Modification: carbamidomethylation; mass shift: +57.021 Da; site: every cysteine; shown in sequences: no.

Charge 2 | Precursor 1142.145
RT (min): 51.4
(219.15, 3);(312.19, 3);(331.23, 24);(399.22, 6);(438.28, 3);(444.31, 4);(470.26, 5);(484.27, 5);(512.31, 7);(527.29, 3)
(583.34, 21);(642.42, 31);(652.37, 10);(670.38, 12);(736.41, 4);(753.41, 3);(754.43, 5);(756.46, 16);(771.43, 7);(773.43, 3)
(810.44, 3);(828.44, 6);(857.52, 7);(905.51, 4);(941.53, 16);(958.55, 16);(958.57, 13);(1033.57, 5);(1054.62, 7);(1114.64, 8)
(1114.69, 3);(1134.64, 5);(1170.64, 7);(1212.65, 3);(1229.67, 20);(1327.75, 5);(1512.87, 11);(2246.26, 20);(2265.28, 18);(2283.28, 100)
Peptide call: VIADLASTGLIDGVTTNPTLIAK
Assignment confidence: 99%
Competing matches: none
Elemental formula: C101H175N25O34
Explained intensity: 76%
Bond coverage: 15 of 22
Protein's organism: Caulobacter vibrioides
Precursor neutral mass: 2282.275 Da
Residues the ladder does not order: V1-D4, G13-V14, P18-T19, I21-K23
Peak assignments:
(219.15, 3) "none";(312.19, 3) "PTL internal";(331.23, 24) "y3";(399.22, 6) "b4";(438.28, 3) "none";(444.31, 4) "y4";(470.26, 5) "none";(484.27, 5) "none";(512.31, 7) "b5";(527.29, 3) "none"
(583.34, 21) "b6";(642.42, 31) "y6";(652.37, 10) "b7-H2O";(670.38, 12) "b7";(736.41, 4) "none";(753.41, 3) "b8-H2O";(754.43, 5) "none";(756.46, 16) "y7";(771.43, 7) "b8";(773.43, 3) "none"
(810.44, 3) "b9-H2O";(828.44, 6) "b9";(857.52, 7) "y8";(905.51, 4) "none";(941.53, 16) "b10";(958.55, 16) "y9";(958.57, 13) "none";(1033.57, 5) "none";(1054.62, 7) "b11";(1114.64, 8) "y11"
(1114.69, 3) "none";(1134.64, 5) "none";(1170.64, 7) "none";(1212.65, 3) "y12-NH3";(1229.67, 20) "y12";(1327.75, 5) "none";(1512.87, 11) "y15";(2246.26, 20) "none";(2265.28, 18) "none";(2283.28, 100) "prec"

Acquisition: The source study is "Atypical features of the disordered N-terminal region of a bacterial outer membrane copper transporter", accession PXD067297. The sample was taken from Caulobacter vibrioides NA1000. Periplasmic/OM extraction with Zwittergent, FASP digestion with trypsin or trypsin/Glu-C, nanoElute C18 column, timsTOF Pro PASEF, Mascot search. Sample details: strain: NA1000; medium: PYE. The digest was prepared with trypsin. The experiment used timsTOF Pro as its mass spectrometer.